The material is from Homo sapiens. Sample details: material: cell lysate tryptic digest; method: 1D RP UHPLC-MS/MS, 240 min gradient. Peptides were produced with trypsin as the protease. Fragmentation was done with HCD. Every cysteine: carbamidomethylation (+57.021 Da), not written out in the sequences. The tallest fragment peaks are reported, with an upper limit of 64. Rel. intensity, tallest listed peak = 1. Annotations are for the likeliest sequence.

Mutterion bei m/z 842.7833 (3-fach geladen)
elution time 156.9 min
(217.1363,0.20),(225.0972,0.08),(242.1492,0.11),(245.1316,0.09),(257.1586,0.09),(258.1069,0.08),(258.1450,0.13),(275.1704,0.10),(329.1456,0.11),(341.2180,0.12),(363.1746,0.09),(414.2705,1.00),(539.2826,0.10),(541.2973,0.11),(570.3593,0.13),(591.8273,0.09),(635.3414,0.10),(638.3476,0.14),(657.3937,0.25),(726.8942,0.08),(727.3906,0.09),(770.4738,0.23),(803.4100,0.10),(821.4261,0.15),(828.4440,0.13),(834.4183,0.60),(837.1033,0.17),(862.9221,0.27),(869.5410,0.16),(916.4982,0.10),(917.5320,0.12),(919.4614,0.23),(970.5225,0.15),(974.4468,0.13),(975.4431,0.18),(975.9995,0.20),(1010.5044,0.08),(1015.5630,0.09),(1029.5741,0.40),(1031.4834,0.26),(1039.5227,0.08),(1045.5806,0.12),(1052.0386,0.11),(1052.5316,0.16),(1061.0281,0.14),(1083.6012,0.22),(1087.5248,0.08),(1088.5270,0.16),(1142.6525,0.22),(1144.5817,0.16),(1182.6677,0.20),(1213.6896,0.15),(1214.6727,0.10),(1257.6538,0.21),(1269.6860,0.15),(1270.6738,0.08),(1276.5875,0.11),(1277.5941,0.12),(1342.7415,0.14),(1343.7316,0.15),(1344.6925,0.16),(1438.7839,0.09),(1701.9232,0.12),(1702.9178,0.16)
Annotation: 257.1586 -> y2-H2O | 258.1450 -> y2-NH3 | 275.1704 -> y2 | 363.1746 -> b2 | 591.8273 -> y10^2 | 635.3414 -> y11^2 | 837.1033 -> p-NH3^3 | 862.9221 -> b14^2 | 917.5320 -> y8 | 919.4614 -> b15^2 | 975.9995 -> b16^2 | 1010.5044 -> b17-H2O^2 | 1031.4834 -> b8 | 1045.5806 -> y9 | 1061.0281 -> b18-H2O^2 | 1144.5817 -> b9 | 1182.6677 -> y10 | 1257.6538 -> b10 | 1269.6860 -> y11 | 1344.6925 -> b11
Proposed peptide: (carb)-YRPQTLNDLISHQDILSTIQK (99%)
Modified residues: carbamylation on the N-terminus; Elemental formula: C110H180N32O36; Precursor mass error: +1.7 ppm; Share of listed intensity explained: 29%; Bond coverage: 11 of 20; Protein: Replication factor C subunit 5 (RFC5, P40937); Precursor neutral mass: 2525.328 Da